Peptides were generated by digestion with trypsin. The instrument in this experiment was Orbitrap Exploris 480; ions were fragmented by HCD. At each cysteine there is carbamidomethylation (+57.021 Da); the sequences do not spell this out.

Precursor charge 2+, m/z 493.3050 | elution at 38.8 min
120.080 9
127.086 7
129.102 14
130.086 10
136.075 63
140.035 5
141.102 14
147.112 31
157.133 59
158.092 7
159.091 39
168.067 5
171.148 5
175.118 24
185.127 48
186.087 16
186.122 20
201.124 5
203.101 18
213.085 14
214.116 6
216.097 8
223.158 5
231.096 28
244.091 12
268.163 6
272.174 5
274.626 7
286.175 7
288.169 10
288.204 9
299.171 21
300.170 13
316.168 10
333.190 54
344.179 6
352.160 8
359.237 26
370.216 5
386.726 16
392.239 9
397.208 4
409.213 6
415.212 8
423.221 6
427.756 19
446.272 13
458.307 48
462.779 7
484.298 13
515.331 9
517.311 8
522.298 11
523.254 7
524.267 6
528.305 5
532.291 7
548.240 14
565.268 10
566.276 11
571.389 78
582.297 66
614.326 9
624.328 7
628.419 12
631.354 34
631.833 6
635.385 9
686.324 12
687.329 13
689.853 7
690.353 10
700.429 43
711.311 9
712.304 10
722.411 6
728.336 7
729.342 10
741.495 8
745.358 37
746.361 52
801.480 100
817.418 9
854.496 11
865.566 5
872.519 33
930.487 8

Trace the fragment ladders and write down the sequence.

The precursor ion at m/z 493.3050 carries charge 2+, so its neutral mass is 984.595 Da.

y series, read from the C-terminus, starting from water plus a proton (19.018):
y1 175.118: +156.100 = R
y2 288.204: +113.086 = L/I
y3 359.237: +71.033 = A
y4 458.307: +99.070 = V
y5 571.389: +113.082 = L/I
y6 700.429: +129.040 = E
y7 801.480: +101.051 = T
y8 872.519: +71.039 = A
MH+ - last y ion: 113.08 = L/I

Start at 1.007 (a proton) and follow the b series from the N-terminus:
b2 185.127: +184.120 = a gap that could be A + L/I
b3 286.175: +101.048 = T
b4 415.212: +129.037 = E
b5 528.305: +113.093 = L/I

The peptide matched here is LATELVAIR; its mass is calculated as 984.597 Da. The mass differences alone cannot distinguish L from I.

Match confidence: confident, 99%
Annotation: 157.133 a2, 158.092 y1-NH3, 175.118 y1, 185.127 b2, 268.163 b3-H2O, 286.175 b3, 288.204 y2, 344.179 int(TEL), 359.237 y3, 392.239 y7-H2O++, 397.208 b4-H2O, 415.212 b4, 427.756 y8-H2O++, 458.307 y4, 484.298 precursor-H2O++, 528.305 b5, 571.389 y5, 700.429 y6, 801.480 y7, 854.496 y8-H2O, 872.519 y8